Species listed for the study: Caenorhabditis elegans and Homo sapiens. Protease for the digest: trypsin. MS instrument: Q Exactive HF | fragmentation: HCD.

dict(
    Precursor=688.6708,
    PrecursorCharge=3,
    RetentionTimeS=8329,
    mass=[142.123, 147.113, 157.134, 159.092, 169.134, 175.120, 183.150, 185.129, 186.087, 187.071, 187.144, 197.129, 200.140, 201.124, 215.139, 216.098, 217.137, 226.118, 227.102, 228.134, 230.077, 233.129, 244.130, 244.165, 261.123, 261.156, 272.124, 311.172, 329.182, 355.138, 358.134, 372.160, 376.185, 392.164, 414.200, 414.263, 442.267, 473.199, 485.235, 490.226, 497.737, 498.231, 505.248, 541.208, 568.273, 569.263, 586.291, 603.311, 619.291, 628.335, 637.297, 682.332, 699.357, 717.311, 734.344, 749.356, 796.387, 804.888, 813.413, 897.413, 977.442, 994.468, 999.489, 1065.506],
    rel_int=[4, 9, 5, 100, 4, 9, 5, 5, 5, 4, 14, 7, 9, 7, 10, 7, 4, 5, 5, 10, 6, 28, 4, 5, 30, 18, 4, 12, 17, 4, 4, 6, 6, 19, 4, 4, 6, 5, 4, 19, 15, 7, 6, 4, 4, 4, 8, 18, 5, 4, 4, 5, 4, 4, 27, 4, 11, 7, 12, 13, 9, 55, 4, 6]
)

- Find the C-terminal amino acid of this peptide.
  Lysine, i.e. K.

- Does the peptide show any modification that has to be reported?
  Nope.

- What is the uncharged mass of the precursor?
  In daltons, 2062.991, from (m/z − 1.00728) × 3.

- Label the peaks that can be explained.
  147.113: y1 +K, 261.156: y2 +N, 376.185: y3 +D, 490.226: y4 +N, 603.311: y5 +L, 734.344: y6 +M, 897.413: y7 +Y, 994.468: y8 +P, 497.737: y8(2+), 1065.506: y9 +A, 215.139: b2 +IT, 329.182: b3 +N, 442.267: b4 +L, 628.335: b6 +GE, 813.413: b8 +AN, 999.489: b9 +W, 244.130: y2-NH3, 473.199: y4-NH3, 977.442: y8-NH3, 197.129: b2-H2O, 311.172: b3-H2O, 796.387: b8-NH3, 187.144: a2, 186.087: internal-AN, 187.071: internal-GE, 200.140: internal-NL-CO, 216.098: internal-TN, 228.134: internal-NL, 230.077: internal-ND, 233.129: internal-PY-CO, 261.123: internal-PY, 392.164: internal-PYM, 414.200: internal-NLGE, 505.248: internal-PYML, 619.291: internal-PYMLN, 159.092: imm W

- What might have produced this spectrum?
  1. ITNLGEANWAPYMLNDNK (99%)

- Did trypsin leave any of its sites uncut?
  None present.